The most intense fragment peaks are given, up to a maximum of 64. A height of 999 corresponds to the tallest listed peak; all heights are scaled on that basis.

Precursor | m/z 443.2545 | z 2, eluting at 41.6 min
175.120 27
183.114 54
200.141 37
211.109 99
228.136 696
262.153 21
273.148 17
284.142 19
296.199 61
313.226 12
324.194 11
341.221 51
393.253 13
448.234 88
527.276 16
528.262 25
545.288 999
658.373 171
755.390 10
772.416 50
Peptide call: LNIPWSR
Confidence: near certain, 99%
Could also be: none found
PTMs: none | Molecular formula: C41H64N12O10 | Calculated mass: 884.4868 Da | Mass error: +8.6 ppm | Matched intensity: 95% | Organism: Homo sapiens | Precursor neutral mass: 884.494 Da | Order taken from the database: none
Ions assigned: y(1)+ = 175.120 | a(2)+ = 200.141 | b(2)-NH3+ = 211.109 | b(2)+ = 228.136 | y(2)+ = 262.153 | y(4)++ = 273.148 | PW internal = 284.142 | a(3)+ = 313.226 | b(3)-NH3+ = 324.194 | b(3)+ = 341.221 | y(3)+ = 448.234 | y(4)-H2O+ = 527.276 | y(4)-NH3+ = 528.262 | y(4)+ = 545.288 | y(5)+ = 658.373 | y(6)-NH3+ = 755.390 | y(6)+ = 772.416

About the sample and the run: Taxonomy: Homo sapiens. Spectra were acquired by HCD fragmentation.